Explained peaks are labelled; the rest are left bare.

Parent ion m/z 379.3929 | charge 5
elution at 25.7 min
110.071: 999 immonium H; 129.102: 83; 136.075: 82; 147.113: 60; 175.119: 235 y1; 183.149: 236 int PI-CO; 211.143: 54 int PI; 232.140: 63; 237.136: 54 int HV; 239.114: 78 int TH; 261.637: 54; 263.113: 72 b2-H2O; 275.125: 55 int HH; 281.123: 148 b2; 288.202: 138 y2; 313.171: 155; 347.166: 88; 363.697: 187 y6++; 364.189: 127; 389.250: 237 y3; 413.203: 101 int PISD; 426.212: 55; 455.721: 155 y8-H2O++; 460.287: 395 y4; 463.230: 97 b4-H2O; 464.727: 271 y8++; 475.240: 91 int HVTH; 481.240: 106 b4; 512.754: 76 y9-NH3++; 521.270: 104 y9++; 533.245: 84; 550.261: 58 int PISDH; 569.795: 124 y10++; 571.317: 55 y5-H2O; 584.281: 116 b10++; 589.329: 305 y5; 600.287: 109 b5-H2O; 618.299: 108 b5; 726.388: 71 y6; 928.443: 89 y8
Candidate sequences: {"(+42.01)-THVTHHPISDHEATLR": "50%", "(+42.01)-THVTHHPLSDHEATLR": "50%"}
Mass alone cannot separate the I and L versions.
Neutral mass: 1891.928 Da

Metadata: Sample source (organism): Homo sapiens. The proteins had been digested by trypsin. The peptide ions were fragmented by HCD.